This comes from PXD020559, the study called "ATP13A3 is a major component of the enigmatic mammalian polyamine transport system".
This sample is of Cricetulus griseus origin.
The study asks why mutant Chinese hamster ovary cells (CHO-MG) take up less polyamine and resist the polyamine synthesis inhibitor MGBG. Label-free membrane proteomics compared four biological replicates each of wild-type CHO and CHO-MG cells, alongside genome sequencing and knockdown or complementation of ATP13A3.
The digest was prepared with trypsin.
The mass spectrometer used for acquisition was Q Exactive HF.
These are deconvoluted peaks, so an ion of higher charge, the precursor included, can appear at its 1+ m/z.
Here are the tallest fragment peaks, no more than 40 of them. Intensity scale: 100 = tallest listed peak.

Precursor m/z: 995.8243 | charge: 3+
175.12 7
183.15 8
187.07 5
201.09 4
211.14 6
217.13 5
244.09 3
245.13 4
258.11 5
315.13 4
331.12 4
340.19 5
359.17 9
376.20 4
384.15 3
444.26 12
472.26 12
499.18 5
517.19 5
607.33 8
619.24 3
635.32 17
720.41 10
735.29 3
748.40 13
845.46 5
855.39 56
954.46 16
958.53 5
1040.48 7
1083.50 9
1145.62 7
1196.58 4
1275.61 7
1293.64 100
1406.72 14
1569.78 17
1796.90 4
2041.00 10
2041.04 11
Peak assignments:
- 175.12: y1
- 855.39: y7
- 954.46: y8
- 1083.50: y9
- 1196.58: y10
- 1293.64: y11
- 1406.72: y12
- 1569.78: y13
- 1796.90: y16
- 2041.04: y18
- 517.19: b6
- 735.29: b8
- 499.18: b6-H2O
- 183.15: int. PI-CO
- 187.07: int. GE
- 201.09: int. EA
- 211.14: int. PI
- 217.13: int. PF-CO
- 244.09: int. GGE
- 245.13: int. PF
- 258.11: int. GEA
- 315.13: int. GGEA
- 331.12: int. SGGE
- 340.19: int. PLE
- 359.17: int. PFGG
- 472.26: int. PFGGI
- 635.32: int. PFGGIY
What it could be:
* DSGGEAFAPIPFGGIYLPLEVPASQC(+57.02)HR, probability 0.90
Formula: C135H201N35O40S
Error: +0.7 ppm
Cleavages seen: 12 of 27
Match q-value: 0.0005
Observed mass: 2984.451 Da
Order taken from the database: D1-A6, F7-A8, P9-I10, P11-F12, G13-I15, P22-H27